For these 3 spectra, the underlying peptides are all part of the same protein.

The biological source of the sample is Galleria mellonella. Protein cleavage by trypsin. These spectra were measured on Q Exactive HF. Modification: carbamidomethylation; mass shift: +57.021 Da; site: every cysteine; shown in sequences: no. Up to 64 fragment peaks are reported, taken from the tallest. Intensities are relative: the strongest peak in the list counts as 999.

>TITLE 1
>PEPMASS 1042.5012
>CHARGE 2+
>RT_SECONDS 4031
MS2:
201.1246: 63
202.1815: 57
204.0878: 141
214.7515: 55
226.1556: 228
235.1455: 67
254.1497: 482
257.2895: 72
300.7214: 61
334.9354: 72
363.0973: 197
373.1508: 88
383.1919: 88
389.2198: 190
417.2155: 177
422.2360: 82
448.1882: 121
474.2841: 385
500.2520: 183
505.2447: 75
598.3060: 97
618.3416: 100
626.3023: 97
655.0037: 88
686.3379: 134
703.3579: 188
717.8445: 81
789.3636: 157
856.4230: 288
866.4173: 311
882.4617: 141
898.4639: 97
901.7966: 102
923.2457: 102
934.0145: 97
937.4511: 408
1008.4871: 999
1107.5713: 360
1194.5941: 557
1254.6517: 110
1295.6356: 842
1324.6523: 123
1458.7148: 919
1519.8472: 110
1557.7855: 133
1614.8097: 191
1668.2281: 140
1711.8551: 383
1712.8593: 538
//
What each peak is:
| m/z | ion |
|---|---|
| 474.28 | y3 +WIR |
| 703.36 | y5 +ND |
| 866.42 | y6 +Y |
| 937.45 | y7 +A |
| 1008.49 | y8 +A |
| 1107.57 | y9 +V |
| 1194.59 | y10 +S |
| 1295.64 | y11 +T |
| 1458.71 | y12 +Y |
| 1557.79 | y13 +V |
| 1614.81 | y14 +G |
| 1711.86 | y15 +P |
| 856.42 | y15(2+) |
| 373.15 | b3 +EGW |
| 626.30 | b6 +PGV |
| 789.36 | b7 +Y |
| 686.34 | y5-NH3 |
| 598.31 | a6 |
| 254.15 | int. PGV |
| 417.22 | int. PGVY |
| 1712.86 | y15 isotope |
Ranked matches:
#1 EGWPGVYTSVAAYNDWIR - 0.99

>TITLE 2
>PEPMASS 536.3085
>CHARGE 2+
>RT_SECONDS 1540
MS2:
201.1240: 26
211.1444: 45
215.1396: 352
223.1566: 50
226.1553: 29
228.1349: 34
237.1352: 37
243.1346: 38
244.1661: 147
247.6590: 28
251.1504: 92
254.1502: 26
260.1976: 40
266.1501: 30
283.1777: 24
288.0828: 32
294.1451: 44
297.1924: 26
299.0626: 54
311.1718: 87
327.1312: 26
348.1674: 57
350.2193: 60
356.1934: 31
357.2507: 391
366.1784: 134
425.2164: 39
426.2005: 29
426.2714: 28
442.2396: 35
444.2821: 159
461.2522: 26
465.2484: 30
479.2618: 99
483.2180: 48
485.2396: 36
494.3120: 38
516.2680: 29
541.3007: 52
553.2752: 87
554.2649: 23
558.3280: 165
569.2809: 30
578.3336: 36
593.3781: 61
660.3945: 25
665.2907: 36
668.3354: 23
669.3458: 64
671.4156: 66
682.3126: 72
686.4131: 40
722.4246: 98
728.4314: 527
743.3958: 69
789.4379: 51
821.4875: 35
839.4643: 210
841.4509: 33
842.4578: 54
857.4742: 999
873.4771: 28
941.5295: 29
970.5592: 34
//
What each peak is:
| m/z | ion |
|---|---|
| 260.20 | y2 +IK |
| 357.25 | y3 +P |
| 444.28 | y4 +S |
| 558.33 | y5 +N |
| 671.42 | y6 +I |
| 728.43 | y7 +G |
| 857.47 | y8 +E |
| 970.56 | y9 +L |
| 215.14 | b2 +TL |
| 426.27 | y4-H2O |
| 541.30 | y5-NH3 |
| 839.46 | y8-H2O |
| 211.14 | int. PI |
| 228.13 | int. IN |
| 243.13 | int. LE |
Ranked matches:
#1 TLEGINSPIK - 0.99

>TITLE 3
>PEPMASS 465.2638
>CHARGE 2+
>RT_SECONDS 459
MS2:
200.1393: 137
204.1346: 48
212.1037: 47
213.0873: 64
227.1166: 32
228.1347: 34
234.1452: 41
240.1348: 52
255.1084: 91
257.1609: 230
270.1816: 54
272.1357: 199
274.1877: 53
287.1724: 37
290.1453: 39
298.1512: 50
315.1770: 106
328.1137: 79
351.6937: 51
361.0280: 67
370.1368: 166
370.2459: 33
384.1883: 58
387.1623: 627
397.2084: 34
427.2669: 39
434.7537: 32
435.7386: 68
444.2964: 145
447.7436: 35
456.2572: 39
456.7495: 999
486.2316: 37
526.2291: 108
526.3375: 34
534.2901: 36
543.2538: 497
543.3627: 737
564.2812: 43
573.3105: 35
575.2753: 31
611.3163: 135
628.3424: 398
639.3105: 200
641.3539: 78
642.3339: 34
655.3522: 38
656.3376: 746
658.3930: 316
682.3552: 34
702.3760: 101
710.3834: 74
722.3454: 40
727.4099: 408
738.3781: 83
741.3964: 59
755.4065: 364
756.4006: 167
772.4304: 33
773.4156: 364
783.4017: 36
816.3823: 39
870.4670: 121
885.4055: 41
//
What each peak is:
| m/z | ion |
|---|---|
| 274.19 | y2 +VR |
| 444.30 | y4 +GL |
| 543.36 | y5 +V |
| 658.39 | y6 +D |
| 773.42 | y7 +D |
| 272.14 | b2 +RD |
| 387.16 | b3 +D |
| 486.23 | b4 +V |
| 543.25 | b5 +G |
| 656.34 | b6 +L |
| 755.41 | b7 +V |
| 257.16 | y2-NH3 |
| 370.25 | y3-NH3 |
| 427.27 | y4-NH3 |
| 526.34 | y5-NH3 |
| 255.11 | b2-NH3 |
| 370.14 | b3-NH3 |
| 526.23 | b5-NH3 |
| 639.31 | b6-NH3 |
| 738.38 | b7-NH3 |
| 628.34 | a6 |
| 727.41 | a7 |
| 456.26 | prec-H2O(2+) |
| 456.75 | prec-NH3(2+) |
| 270.18 | int. VGL |
Ranked matches:
#1 RDDVGLVR - 0.99

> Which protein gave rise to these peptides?
Transmembrane protease serine 9-like (LOC113512560, A0ABM3MXJ7).

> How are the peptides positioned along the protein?
RDDVGLVR (605-612), TLEGINSPIK (649-658), EGWPGVYTSVAAYNDWIR (730-747).

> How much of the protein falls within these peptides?
Covered: 36 of 755 residues = 5%.